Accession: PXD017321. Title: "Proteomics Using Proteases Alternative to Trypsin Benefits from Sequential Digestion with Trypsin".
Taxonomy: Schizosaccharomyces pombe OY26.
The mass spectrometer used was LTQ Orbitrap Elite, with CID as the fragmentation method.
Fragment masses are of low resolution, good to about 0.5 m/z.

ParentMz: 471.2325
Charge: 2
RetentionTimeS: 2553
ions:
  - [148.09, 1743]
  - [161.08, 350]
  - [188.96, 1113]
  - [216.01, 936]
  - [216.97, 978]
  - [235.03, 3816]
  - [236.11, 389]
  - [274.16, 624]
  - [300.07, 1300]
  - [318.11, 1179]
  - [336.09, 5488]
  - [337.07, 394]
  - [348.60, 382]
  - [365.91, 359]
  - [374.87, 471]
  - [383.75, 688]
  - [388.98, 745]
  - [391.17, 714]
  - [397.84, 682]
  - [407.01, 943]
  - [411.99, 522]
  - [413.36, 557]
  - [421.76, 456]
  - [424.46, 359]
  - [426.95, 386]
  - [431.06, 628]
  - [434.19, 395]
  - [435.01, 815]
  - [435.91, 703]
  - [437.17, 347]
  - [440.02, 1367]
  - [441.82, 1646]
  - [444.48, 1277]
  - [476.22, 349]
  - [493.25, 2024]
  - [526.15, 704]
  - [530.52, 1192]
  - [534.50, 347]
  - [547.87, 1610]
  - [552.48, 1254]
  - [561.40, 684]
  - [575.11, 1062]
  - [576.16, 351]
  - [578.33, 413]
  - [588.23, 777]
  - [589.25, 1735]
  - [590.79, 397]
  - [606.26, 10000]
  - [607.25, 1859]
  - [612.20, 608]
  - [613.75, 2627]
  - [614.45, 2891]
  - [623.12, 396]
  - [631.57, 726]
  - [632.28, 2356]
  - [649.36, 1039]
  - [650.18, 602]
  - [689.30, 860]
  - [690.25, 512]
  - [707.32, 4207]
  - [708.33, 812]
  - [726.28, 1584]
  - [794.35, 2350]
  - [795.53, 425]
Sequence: SKNYITSE [99%]
Error: +0.3 ppm; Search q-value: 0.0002; From protein: Hsp90 co-chaperone Cdc37 (cdc37, O94740); Order not shown by the fragments: S1-K2
Ion assignments: 606.26 -> b5, 336.09 -> y3, 707.32 -> b6, 235.03 -> y2, 794.35 -> b7, 493.25 -> b4, 607.25 -> b5 iso1, 148.09 -> y1, 589.25 -> b5-NH3, 726.28 -> y6, 318.11 -> y3-H2O, 216.01 -> b2, 689.30 -> b6-H2O, 708.33 -> b6 iso1, 588.23 -> b5-H2O, 612.20 -> y5, 795.53 -> b7 iso1, 578.33 -> a5, 476.22 -> b4-NH3